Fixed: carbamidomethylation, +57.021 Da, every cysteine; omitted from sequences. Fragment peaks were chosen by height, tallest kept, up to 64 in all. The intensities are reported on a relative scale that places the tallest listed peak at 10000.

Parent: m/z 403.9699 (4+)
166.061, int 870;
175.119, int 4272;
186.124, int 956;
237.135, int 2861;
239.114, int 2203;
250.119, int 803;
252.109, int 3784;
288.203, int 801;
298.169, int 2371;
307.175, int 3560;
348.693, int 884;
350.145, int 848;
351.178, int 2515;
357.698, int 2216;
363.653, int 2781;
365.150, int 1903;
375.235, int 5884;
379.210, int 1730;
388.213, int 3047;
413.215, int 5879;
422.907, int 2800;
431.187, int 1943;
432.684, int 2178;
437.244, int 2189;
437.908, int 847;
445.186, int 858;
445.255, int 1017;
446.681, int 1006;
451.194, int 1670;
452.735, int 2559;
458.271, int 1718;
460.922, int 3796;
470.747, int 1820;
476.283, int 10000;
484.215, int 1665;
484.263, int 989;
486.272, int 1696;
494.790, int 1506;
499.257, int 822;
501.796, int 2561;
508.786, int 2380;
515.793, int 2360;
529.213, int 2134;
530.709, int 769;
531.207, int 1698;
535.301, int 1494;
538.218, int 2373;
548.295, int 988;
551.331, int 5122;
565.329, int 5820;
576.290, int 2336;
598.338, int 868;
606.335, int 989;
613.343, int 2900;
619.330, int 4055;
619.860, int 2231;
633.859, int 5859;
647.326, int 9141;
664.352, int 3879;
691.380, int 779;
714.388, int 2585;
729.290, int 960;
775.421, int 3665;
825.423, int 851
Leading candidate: AQRAGYKAAIVHNVD, probability 0.99
Backbone bonds with an ion: 7 of 14; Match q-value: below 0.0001; Organism: Mus musculus; Residues the ladder does not order: A1-G5, A8-I10, V14-D15
Fragment assignments: 484.215: y4+, 484.263: b5+, 647.326: b6+, 775.421: b7+, 388.213: b7++, 515.793: b10++, 565.329: b11++, 633.859: b12++, 422.907: b12+++, 460.922: b13+++, 379.210: b7-H2O++, 619.330: a6+, 351.178: int VHN

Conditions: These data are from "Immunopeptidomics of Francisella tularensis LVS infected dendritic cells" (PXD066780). The peptides were not produced by a protease digestion step. Which instrument? Q Exactive.